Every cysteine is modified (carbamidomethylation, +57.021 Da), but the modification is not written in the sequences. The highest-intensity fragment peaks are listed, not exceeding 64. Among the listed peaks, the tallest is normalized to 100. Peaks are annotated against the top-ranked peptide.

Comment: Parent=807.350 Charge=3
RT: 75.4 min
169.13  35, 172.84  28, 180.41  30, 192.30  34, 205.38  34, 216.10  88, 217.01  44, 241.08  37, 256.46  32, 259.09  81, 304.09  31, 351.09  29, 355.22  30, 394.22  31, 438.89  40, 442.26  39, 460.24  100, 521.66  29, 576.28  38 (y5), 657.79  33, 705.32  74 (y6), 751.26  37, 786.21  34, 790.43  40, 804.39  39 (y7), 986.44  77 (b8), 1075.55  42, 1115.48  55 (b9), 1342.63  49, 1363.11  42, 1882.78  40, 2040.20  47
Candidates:
1) ERLEEEAEEEGGEEVEGGWEK, 90%
Share of listed intensity explained: 20%
Bond coverage: 5 of 20
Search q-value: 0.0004
From protein: Eukaryotic translation initiation factor 3 subunit C (EIF3C, A0A671YKL5)

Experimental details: Sample: Sparus aurata. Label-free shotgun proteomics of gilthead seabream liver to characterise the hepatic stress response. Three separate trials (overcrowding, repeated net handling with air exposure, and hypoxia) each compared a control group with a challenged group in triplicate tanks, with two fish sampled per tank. Sample conditions: material: liver; trial: hypoxia; time: 48 h. Enzymatic digestion was performed using trypsin. Analysis was carried out on Q Exactive.